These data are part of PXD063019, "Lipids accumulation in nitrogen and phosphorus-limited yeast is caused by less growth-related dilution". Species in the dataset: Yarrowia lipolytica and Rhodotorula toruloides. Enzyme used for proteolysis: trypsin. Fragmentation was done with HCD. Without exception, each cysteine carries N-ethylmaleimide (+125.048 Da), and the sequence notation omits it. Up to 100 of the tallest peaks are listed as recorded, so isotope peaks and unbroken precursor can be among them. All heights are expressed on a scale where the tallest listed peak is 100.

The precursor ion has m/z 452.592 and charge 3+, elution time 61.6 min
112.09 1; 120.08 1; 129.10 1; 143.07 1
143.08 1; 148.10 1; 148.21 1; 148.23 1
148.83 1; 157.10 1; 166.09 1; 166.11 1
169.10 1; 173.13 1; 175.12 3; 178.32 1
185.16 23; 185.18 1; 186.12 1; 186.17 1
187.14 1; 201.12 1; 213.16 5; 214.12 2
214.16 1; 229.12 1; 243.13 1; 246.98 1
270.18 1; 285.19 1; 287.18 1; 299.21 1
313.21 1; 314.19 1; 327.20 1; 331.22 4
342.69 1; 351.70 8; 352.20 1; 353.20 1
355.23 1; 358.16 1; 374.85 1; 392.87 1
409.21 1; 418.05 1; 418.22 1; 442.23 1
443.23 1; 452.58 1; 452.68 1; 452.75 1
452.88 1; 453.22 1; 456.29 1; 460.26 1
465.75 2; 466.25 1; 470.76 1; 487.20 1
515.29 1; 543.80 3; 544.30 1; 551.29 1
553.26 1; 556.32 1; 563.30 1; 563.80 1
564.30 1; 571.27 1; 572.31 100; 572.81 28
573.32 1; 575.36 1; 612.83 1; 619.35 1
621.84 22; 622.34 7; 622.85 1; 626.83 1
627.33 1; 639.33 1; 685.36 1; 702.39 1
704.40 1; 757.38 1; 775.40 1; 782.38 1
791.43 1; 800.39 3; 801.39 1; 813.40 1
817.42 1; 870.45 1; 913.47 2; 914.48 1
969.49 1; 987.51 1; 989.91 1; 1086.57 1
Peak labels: y1 +R 175.12; y2 +R 331.22; y2++ 166.11; y3 +E 460.26; y4++ +L 287.18; y5 +E 702.39; y5++ 351.70; y6 +D 817.42; y6++ 409.21; y7++ +L 465.75; y8++ +V 515.29; y9++ +G 543.80; y10++ +G 572.31; y11++ +V 621.84; b2 +LV 213.16; b3 +G 270.18; b4 +G 327.20; y2-NH3 314.19; y3-NH3 443.23; y4-NH3 556.32; y5-NH3 685.36; y5-H2O++ 342.69; y6-NH3 800.39; y7-NH3 913.47; y10-H2O++ 563.30; y11-H2O++ 612.83; a2 185.16; a4 299.21; internal VG-CO 129.10; internal VG 157.10; internal LD-CO 201.12; internal VGG 214.12; internal LD 229.12; internal EL 243.13; internal LDE 358.16; internal DELE 487.20; imm. R-NH3 112.09; a2 isotope 186.17; b2 isotope 214.16; y5++ isotope 352.20; y7++ isotope 466.25; y9++ isotope 544.30; y10++ isotope 572.81; y11++ isotope 622.34; y11++ 2nd isotope 622.85; y6-NH3 isotope 801.39; y7-NH3 isotope 914.48
Putative peptide: LVGGVLDELERR
Chance of being right: 0.99
PTMs: none; Formula: C58H102N18O19; Calculated monoisotopic mass: 1354.7569 Da; Explained intensity: 91%; Bonds covered: 11 of 11; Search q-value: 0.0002; Protein match: Uncharacterized protein (FGENESH: predicted gene_17.148, A0A0K3CP77); Protein positions: 145-156; Protein's organism: Rhodotorula toruloides; Measured neutral mass: 1354.754 Da; Order not shown by the fragments: none